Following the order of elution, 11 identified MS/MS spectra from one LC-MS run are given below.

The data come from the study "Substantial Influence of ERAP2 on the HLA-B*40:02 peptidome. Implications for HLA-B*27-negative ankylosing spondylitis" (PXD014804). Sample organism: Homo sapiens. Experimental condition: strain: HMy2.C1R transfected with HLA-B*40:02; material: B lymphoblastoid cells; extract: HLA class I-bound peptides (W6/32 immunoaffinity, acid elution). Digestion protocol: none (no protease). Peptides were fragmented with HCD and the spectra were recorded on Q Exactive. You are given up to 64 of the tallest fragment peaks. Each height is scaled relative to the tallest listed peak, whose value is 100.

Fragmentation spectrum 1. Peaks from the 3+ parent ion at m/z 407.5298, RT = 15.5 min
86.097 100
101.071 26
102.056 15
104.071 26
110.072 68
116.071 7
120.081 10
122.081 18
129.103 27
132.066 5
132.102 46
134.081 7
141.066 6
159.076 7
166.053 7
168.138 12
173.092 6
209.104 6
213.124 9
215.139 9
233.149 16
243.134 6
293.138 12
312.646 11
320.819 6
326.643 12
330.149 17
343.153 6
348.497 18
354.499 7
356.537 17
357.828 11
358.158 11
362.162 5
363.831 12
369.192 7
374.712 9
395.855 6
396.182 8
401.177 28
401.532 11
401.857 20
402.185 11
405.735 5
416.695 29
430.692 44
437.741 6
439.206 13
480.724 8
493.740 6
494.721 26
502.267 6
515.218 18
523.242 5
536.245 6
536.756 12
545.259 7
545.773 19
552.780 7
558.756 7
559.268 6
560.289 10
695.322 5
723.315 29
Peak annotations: 86.10: Imm-L/I, 101.07: Imm-Q, 102.06: Imm-E, 110.07: Imm-H, 132.10: y1, 209.10: int(HA), 215.14: y2-H2O, 233.15: y2, 326.64: b5^2+, 362.16: b6^2+, 401.18: b3, 401.86: p-NH3^3+, 430.69: b7^2+, 494.72: b8^2+, 515.22: b4, 536.25: b9-H2O^2+, 695.32: a6, 723.32: b6
Match: REDNHAHQTL, 99%
Share of listed intensity explained: 50%
Backbone bonds with an ion: 7 of 9
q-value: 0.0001
Source protein: Small conductance calcium-activated potassium channel protein 3 (KCNN3, Q9UGI6)

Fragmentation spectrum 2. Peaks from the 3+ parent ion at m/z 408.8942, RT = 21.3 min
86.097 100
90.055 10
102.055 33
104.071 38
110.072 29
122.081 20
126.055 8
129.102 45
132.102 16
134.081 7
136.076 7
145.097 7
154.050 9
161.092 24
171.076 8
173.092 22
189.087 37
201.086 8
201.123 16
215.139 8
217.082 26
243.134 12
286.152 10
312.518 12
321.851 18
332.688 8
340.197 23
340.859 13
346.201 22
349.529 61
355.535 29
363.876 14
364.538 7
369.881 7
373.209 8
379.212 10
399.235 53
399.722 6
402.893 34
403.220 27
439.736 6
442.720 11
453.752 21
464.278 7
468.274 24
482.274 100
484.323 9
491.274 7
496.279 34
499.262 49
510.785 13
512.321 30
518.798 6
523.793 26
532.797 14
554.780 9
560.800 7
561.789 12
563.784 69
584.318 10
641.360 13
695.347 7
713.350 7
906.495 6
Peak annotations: 86.10: Imm-L/I, 90.06: y1, 102.06: Imm-E, 110.07: Imm-H, 161.09: y2, 286.15: b2, 399.24: b3, 402.89: p-H2O^3+, 403.22: p-NH3^3+, 482.27: b8^2+, 484.32: a4, 512.32: b4, 523.79: b9-H2O^2+, 532.80: b9^2+, 584.32: y6, 641.36: b5, 695.35: y7-H2O
Match: RELIEKGHTAA, 99%
Share of listed intensity explained: 39%
Backbone bonds with an ion: 7 of 10
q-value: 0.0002
Source protein: Unconventional myosin-Ig (MYO1G, B0I1T2)

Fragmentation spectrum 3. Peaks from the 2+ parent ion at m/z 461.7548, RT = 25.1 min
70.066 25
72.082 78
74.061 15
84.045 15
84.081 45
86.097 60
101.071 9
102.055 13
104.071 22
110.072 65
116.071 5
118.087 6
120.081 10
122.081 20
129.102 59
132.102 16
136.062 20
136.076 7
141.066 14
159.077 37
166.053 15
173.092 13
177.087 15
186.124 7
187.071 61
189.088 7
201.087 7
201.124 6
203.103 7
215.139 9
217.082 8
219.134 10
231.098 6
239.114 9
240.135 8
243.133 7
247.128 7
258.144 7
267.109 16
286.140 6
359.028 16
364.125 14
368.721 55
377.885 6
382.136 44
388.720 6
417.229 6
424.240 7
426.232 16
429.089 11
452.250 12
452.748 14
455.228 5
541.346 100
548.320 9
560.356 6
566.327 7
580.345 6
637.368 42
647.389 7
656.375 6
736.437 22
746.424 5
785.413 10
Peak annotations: 72.08: Imm-V, 84.05: Imm-E-H2O, 84.08: Imm-K-NH3, 102.06: Imm-E, 120.08: Imm-F, 159.08: a2, 177.09: y2, 187.07: b2, 258.14: a3, 286.14: b3, 368.72: y7^2+, 417.23: b8^2+, 424.24: y8-H2O^2+, 452.25: y4, 452.75: p-H2O^2+, 580.35: y5, 637.37: y6, 736.44: y7, 746.42: b7
Match: GEVGKKFSA, 99%
Share of listed intensity explained: 38%
Backbone bonds with an ion: 6 of 8
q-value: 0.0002
Source protein: TBC1 domain family member 9B (TBC1D9B, Q66K14)

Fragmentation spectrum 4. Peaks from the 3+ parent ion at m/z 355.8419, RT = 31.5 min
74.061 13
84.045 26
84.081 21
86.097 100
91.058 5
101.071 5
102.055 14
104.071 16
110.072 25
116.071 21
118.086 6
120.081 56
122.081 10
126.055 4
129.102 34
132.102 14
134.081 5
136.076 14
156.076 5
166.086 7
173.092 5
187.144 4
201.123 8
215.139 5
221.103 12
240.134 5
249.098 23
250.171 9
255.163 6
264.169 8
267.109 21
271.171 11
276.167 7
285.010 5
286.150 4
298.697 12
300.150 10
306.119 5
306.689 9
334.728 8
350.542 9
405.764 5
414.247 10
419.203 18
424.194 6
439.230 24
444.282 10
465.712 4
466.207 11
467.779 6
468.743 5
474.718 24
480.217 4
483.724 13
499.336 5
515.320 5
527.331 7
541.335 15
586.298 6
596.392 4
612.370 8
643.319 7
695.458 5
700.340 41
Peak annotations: 74.06: Imm-T, 84.05: Imm-E-H2O, 102.06: y1-H2O, 110.07: Imm-H, 120.08: Imm-F, 136.08: Imm-Y, 201.12: a2, 276.17: y2, 419.20: y7^2+, 439.23: y3, 474.72: y8-H2O^2+, 480.22: b5, 483.72: y8^2+, 586.30: y4, 643.32: y5, 700.34: y6
Match: VEHGGFYRT, 99%
Share of listed intensity explained: 36%
Backbone bonds with an ion: 7 of 8
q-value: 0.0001
Source protein: Cytoplasmic dynein 1 heavy chain 1 (DYNC1H1, Q14204)

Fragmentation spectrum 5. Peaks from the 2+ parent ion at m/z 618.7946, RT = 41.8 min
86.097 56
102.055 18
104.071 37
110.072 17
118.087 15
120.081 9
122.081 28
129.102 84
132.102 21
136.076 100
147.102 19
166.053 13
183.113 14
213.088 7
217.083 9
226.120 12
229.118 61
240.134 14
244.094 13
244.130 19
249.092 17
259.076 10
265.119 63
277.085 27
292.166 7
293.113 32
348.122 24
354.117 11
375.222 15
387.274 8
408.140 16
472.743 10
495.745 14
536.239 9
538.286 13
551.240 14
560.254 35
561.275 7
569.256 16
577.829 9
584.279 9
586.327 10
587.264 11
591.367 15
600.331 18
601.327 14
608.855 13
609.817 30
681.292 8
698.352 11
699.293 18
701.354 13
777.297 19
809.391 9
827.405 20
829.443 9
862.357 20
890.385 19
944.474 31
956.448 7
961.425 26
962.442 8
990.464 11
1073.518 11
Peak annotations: 102.06: Imm-E, 118.09: y1, 136.08: Imm-Y, 229.12: y2-H2O, 265.12: a2, 293.11: b2, 375.22: y3, 408.14: b3, 472.74: y7^2+, 536.24: b4, 538.29: y4, 551.24: b8-H2O^2+, 560.25: b8^2+, 681.29: b5-H2O, 699.29: b5, 701.35: y5, 829.44: y6, 862.36: b6, 944.47: y7, 990.46: b7, 1073.52: y8
Match: YEDKYYKEV, 99%
Share of listed intensity explained: 41%
Backbone bonds with an ion: 8 of 8
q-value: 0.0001
Source protein: Midasin (MDN1, Q9NU22)

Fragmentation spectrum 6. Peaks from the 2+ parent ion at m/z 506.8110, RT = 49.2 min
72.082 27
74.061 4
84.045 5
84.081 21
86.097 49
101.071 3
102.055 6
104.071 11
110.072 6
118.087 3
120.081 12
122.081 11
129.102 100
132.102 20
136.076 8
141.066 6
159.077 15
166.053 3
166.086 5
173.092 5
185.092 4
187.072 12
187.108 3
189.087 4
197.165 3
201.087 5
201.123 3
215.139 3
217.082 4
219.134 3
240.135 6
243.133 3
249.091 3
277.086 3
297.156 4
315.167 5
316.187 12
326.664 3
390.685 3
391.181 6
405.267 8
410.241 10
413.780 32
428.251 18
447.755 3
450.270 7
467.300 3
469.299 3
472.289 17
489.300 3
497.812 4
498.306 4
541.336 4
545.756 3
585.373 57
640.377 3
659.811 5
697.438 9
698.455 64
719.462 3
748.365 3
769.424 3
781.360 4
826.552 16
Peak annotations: 84.05: Imm-E-H2O, 84.08: Imm-K-NH3, 86.10: Imm-L/I, 102.06: Imm-E, 132.10: y1, 159.08: a2, 185.09: int(PS), 187.07: b2, 201.12: y2-H2O, 219.13: y2, 297.16: b3-H2O, 315.17: b3, 316.19: y3, 405.27: y7-NH3^2+, 410.24: b4-H2O, 413.78: y7^2+, 428.25: b4, 469.30: y8-H2O^2+, 472.29: y4, 497.81: p-H2O^2+, 541.34: b5, 585.37: y5, 697.44: b6, 698.46: y6, 826.55: y7
Match: GEKLLRPSL, 99%
Share of listed intensity explained: 57%
Backbone bonds with an ion: 7 of 8
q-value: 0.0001
Source protein: Solute carrier family 12 member 2 (SLC12A2, P55011)

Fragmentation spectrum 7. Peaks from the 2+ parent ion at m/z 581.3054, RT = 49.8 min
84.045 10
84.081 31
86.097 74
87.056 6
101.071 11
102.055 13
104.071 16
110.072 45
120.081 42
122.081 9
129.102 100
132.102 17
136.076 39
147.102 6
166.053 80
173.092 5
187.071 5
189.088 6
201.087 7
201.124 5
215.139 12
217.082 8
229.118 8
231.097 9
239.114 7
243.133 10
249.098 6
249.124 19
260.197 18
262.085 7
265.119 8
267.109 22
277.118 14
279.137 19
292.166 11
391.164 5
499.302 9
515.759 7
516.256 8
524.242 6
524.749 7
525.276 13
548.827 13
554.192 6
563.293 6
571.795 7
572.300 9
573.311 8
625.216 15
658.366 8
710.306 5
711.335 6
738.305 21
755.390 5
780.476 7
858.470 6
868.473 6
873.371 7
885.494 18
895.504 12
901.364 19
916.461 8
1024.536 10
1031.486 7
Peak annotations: 84.05: Imm-E-H2O, 86.10: Imm-L/I, 87.06: Imm-N, 101.07: Imm-Q, 102.06: Imm-E, 120.08: Imm-F, 132.10: y1, 229.12: y2-NH3, 249.12: a2, 277.12: b2, 391.16: b3, 515.76: b8^2+, 516.26: b8^2+ isotope, 572.30: p-H2O^2+, 658.37: y5, 868.47: y7-NH3, 885.49: y7, 916.46: b7
Match: FENIRQQNL, 99%
Share of listed intensity explained: 30%
Backbone bonds with an ion: 5 of 8
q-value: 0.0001
Source protein: DNA endonuclease RBBP8 (RBBP8, Q99708)

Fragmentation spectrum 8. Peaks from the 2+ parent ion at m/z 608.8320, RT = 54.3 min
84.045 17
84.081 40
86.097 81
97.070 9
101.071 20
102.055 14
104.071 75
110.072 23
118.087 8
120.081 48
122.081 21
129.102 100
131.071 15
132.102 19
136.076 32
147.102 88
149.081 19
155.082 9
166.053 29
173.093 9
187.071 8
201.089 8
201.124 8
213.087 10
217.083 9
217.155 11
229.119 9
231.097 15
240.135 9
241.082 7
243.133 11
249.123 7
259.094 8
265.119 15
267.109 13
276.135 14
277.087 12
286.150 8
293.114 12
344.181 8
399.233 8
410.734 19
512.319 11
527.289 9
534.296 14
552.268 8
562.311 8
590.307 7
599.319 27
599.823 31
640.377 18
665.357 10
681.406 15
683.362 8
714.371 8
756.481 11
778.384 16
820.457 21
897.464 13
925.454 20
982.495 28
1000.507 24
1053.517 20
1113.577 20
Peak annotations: 84.05: Imm-E-H2O, 86.10: Imm-L/I, 101.07: Imm-Q, 102.06: Imm-E, 118.09: y1, 217.16: y2, 286.15: b2, 399.23: b3, 512.32: b4, 599.82: p-H2O^2+, 640.38: b5, 982.50: b9-H2O, 1000.51: b9
Match: REILQSDGTVV, 99%
Share of listed intensity explained: 22%
Backbone bonds with an ion: 6 of 10
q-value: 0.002
Source protein: Nuclear factor of activated T-cells 5 (NFAT5, O94916)

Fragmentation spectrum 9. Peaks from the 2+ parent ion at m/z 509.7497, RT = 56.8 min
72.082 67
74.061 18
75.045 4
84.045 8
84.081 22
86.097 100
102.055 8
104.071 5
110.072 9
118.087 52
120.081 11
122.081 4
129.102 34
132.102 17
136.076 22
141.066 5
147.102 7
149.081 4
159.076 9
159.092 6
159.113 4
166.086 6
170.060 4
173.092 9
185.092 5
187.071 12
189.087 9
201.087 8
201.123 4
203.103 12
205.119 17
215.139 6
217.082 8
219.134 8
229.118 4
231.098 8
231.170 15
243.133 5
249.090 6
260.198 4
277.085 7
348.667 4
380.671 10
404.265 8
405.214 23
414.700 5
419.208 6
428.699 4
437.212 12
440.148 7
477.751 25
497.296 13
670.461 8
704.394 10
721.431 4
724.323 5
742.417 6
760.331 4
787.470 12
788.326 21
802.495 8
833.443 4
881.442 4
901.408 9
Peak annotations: 72.08: Imm-V, 84.05: Imm-E-H2O, 84.08: Imm-K-NH3, 86.10: Imm-L/I, 102.06: Imm-E, 118.09: y1, 136.08: Imm-Y, 231.17: y2, 249.09: a2, 277.09: b2, 440.15: b3, 477.75: p-CH4SO^2+, 742.42: y6, 760.33: a6, 788.33: b6, 901.41: b7
Match: M[Oxidation]EYKGYLV, 99%
Share of listed intensity explained: 48%
Backbone bonds with an ion: 4 of 7
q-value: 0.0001
Source protein: Small nuclear ribonucleoprotein F (SNRPF, P62306)

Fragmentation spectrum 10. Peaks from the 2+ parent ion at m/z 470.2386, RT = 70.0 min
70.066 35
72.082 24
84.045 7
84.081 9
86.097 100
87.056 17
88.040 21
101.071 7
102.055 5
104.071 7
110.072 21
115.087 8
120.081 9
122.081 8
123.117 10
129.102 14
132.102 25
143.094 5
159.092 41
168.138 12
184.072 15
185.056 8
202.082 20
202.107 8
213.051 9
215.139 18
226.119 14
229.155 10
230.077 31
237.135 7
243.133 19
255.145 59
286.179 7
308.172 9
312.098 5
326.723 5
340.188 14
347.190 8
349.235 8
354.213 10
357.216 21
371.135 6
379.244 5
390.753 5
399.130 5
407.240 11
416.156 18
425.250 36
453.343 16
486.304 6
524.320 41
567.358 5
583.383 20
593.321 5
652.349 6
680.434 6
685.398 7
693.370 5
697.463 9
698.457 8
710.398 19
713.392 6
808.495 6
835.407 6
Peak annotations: 72.08: Imm-V, 87.06: a1, 88.04: Imm-D, 110.07: Imm-H, 159.09: Imm-W, 202.08: a2, 213.05: b2-NH3, 230.08: b2, 237.14: y2-H2O, 255.15: y2, 308.17: int(AVH), 354.21: y3, 399.13: b3-NH3, 407.24: y4-H2O, 416.16: b3, 425.25: y4, 524.32: y5, 710.40: y6
Match: NDWVAVHV, 99%
Share of listed intensity explained: 42%
Backbone bonds with an ion: 5 of 7
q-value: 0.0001

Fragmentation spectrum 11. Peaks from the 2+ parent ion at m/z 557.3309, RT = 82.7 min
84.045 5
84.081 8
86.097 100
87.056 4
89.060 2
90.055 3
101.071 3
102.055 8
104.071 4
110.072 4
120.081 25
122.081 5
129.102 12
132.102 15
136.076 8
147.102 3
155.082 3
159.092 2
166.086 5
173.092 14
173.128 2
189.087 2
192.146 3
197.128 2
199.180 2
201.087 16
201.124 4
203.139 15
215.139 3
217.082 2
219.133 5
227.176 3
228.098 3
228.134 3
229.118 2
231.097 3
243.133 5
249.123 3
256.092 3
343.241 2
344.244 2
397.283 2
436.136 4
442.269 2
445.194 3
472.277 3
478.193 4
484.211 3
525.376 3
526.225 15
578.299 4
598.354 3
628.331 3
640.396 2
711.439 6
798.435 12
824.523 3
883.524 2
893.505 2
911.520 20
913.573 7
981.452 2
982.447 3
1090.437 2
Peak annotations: 84.05: Imm-E-H2O, 84.08: Imm-K-NH3, 86.10: Imm-L/I, 90.06: y1, 102.06: Imm-E, 173.09: a2, 199.18: int(LL-CO), 201.09: b2, 203.14: y2, 227.18: int(LL), 249.12: b5-H2O^2+, 397.28: int(IGLL), 628.33: b6, 798.44: b8, 824.52: y8-H2O, 883.52: a9, 893.51: b9-H2O, 911.52: b9, 913.57: y9
Match: AEADKIGLLLA, 99%
Share of listed intensity explained: 53%
Backbone bonds with an ion: 5 of 10
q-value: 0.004
Source protein: Metalloendopeptidase OMA1, mitochondrial (OMA1, Q96E52)